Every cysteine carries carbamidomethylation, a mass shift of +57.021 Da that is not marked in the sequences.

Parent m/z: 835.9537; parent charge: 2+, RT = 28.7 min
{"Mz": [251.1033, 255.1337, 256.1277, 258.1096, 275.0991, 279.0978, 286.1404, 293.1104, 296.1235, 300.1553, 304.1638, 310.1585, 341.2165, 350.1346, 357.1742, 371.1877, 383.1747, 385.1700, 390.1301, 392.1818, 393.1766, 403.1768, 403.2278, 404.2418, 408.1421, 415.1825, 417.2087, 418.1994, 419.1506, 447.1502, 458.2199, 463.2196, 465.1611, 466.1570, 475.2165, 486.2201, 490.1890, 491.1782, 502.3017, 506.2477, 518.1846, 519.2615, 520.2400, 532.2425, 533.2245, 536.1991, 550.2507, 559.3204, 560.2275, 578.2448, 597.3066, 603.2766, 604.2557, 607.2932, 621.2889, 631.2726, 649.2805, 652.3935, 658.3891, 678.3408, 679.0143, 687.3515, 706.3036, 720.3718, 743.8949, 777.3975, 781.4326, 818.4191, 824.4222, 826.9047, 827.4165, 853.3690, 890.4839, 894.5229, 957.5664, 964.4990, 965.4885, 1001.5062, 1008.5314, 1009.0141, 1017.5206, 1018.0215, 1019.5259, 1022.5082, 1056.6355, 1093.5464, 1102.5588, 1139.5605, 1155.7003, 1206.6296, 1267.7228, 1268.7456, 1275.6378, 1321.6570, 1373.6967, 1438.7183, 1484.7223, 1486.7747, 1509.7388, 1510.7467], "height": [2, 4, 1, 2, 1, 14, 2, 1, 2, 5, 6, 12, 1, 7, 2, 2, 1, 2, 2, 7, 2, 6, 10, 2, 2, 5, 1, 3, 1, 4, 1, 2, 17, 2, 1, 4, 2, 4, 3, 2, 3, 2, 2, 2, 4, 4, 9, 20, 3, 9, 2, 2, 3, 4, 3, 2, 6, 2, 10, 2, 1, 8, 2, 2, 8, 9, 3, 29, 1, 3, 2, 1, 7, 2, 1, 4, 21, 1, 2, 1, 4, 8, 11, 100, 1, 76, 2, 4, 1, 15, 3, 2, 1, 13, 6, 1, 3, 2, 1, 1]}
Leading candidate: ALIK[+226.0776]ELGLTEETK
Probability: 0.40
Neutral mass: 1669.893 Da
Ions assigned: 506.2477: y4+; 607.2932: y5+; 720.3718: y6+; 777.3975: y7+; 890.4839: y8+; 1019.5259: y9+; 1373.6967: y10+; 687.3515: y10++; 1486.7747: y11+; 743.8949: y11++; 652.3935: b4+; 781.4326: b5+; 894.5229: b6+; 1001.5062: y9-H2O+; 678.3408: y10-H2O++

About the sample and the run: Source species: Myxococcus xanthus. Conditions of this sample: material: cells; treatment: biotin 100 µM and cephalexin 35 µg/ml; time: 4 h; medium: 1% CTT liquid medium; extract: streptavidin enrichment of biotinylated proteins, on-bead tryptic digest. The peptides come from proteins digested with trypsin. The measurements used Orbitrap Exploris 480 as the mass spectrometer and HCD for fragmentation.